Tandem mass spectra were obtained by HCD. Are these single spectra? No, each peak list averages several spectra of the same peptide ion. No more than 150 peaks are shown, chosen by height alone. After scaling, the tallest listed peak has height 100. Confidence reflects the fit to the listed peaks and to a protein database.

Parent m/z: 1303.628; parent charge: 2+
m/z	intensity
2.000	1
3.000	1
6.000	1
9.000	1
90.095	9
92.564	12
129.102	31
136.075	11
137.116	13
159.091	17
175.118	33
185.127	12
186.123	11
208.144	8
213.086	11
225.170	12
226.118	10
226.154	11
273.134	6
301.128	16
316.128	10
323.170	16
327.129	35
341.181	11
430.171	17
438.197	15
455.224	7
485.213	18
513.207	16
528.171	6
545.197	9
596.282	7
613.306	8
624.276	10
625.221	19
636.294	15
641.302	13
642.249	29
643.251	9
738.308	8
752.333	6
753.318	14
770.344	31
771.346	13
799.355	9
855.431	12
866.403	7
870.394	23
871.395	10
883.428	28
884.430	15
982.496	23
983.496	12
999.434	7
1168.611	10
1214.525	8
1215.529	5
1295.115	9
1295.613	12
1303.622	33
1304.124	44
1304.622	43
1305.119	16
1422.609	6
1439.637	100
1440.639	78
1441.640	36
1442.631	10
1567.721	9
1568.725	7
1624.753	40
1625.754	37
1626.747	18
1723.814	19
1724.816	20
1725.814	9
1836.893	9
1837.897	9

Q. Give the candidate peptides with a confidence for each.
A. KPDNWEIVGKPQSQEAYGC[Carbamidomethyl]MLR
Posterior probability: 99%

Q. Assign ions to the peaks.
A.
1439.637: y12
1440.639: y12 isotope
1304.124: prec^2 isotope
1304.622: prec^2 2nd isotope
1624.753: y14
1625.754: y14 isotope
1441.640: y12 2nd isotope
327.129: internal PDN
175.118: y1
1303.622: prec^2
770.344: b6
642.249: internal PDNWE
883.428: b7
870.394: y7
982.496: b8
1724.816: y15 isotope
1723.814: y15
1626.747: y14 2nd isotope
159.091: imm. W
430.171: internal NWE
323.170: b3-H2O
1305.119: prec^2 3rd isotope
301.128: internal NW
513.207: internal PDNW
636.294: y5
438.197: b4-NH3
884.430: b7 isotope
753.318: b6-NH3
771.346: b6 isotope
641.302: b5
855.431: a7
983.496: b8 isotope
1295.613: prec-NH3^2 isotope
136.075: imm. Y
213.086: internal PD
341.181: b3
226.154: b2
186.123: internal GK
624.276: b5-NH3
316.128: internal WE
226.118: internal PQ
871.395: y7 isotope
1442.631: y12 3rd isotope
1725.814: y15 2nd isotope
643.251: internal PDNWE isotope
799.355: y6
1295.115: prec-NH3^2
545.197: internal DNWE
1567.721: y13
1837.897: y16 isotope
1836.893: y16
1214.525: y10
613.306: a5
208.144: b2-H2O
1568.725: y13 isotope
999.434: y8
866.403: b7-NH3
455.224: b4
1422.609: y12-NH3
273.134: internal NW-CO
752.333: b6-H2O
1215.529: y10 isotope